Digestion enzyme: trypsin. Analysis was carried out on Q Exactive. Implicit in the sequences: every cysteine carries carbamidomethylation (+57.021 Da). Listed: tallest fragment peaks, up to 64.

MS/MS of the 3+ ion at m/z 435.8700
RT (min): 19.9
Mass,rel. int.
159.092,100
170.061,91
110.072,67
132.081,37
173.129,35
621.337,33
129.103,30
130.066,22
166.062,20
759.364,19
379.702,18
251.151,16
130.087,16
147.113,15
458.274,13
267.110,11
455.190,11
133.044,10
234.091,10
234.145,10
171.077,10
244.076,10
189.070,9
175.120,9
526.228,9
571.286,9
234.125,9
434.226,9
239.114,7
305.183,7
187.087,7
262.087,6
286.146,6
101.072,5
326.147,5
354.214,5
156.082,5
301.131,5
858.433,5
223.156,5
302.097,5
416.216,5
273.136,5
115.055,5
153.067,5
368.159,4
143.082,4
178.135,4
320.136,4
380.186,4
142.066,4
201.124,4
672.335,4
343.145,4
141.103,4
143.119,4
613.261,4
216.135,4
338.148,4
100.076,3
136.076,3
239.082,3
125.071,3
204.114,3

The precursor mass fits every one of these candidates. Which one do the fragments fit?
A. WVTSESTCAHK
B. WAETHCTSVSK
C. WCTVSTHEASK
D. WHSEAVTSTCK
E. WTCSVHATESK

C = WCTVSTHEASK. Matched fragment ions of the b and y series: 1 for A, 2 for B, 10 for C, 1 for D and 4 for E.

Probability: 99%
Annotated peaks: 159.09 immonium W, 110.07 immonium H, 129.10 y1-H2O, 759.36 y7, 130.09 y1-NH3, 147.11 y1, 455.19 STHE internal, 133.04 immonium C(cam), 234.15 y2, 571.29 y5, 434.23 y4, 305.18 y3, 286.15 y5++, 326.15 STH internal, 858.43 y8, 416.22 y4-H2O, 368.16 THE internal, 320.14 HEA-H2O internal, 380.19 y7++, 672.34 y6, 216.14 y2-H2O, 338.15 HEA internal